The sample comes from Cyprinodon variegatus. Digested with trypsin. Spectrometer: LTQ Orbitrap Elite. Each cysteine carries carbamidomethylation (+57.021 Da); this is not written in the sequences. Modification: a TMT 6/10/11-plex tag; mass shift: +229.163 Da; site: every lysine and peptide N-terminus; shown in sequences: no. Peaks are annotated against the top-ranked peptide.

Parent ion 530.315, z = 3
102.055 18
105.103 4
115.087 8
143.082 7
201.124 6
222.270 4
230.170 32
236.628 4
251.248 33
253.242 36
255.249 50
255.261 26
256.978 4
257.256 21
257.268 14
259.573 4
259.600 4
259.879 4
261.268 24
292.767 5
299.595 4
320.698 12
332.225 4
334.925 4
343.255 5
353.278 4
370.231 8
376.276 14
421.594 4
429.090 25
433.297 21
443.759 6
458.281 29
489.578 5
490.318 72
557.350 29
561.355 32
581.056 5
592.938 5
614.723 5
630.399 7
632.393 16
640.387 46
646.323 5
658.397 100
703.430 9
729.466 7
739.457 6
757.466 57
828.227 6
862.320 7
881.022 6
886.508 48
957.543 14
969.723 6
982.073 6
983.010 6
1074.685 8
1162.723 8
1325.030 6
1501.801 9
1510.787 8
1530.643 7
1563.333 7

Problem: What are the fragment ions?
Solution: y1 +K 376.28; y2 +G 433.30; y3 +G 490.32; y4 +A 561.36; y5 +A 632.39; y6 +A 703.43; b1 +I 343.26; b2 +D 458.28; b3 +V 557.35; b4 +T 658.40; b5 +V 757.47; b6 +E 886.51; b7 +A 957.54; b4-H2O 640.39; b5-H2O 739.46; a4 630.40; a5 729.47; int(AA-CO) 115.09; int(AA) 143.08; int(VT) 201.12; immonium E 102.06; intact tag 230.17

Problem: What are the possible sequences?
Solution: IDVTVEAAAGGK [99%]

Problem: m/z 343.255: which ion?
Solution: m/z 343.255: b1, the first residue (I), charge 1+.

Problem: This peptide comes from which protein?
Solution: Dihydrolipoyl dehydrogenase (A0A3Q2GGT5), residues 288 to 299 (other genes whose proteins hold it: 2).